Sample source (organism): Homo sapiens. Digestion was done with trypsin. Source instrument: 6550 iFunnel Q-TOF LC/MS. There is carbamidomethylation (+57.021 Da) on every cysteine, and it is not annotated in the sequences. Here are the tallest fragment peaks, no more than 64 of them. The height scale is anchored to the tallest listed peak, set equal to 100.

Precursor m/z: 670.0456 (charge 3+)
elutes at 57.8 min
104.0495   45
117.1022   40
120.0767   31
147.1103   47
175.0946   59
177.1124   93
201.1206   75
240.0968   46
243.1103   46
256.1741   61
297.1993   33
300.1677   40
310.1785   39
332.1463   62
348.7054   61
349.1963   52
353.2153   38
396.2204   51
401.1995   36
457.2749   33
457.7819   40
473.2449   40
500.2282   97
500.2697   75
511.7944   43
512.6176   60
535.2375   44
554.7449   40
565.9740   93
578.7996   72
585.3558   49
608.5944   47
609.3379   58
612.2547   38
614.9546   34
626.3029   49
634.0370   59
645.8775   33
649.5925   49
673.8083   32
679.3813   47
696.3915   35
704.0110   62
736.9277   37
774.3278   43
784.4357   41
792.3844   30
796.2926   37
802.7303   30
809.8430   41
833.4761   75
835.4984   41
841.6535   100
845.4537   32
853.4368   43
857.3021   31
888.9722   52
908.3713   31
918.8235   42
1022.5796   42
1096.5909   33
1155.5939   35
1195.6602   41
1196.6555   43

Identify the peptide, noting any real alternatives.
VTLADITVVCTLLWLYK (almost certain)

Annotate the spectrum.
y1 = 147.11, b2 = 201.12, y2 = 310.18, b5 = 500.27, y4 = 609.34, b7-H2O = 696.39, y6 = 835.50, y8 = 1096.59, b11-H2O = 1155.59, y9 = 1195.66, y9 13C = 1196.66

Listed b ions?
b2 and b5.

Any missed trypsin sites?
Missed cleavages: none.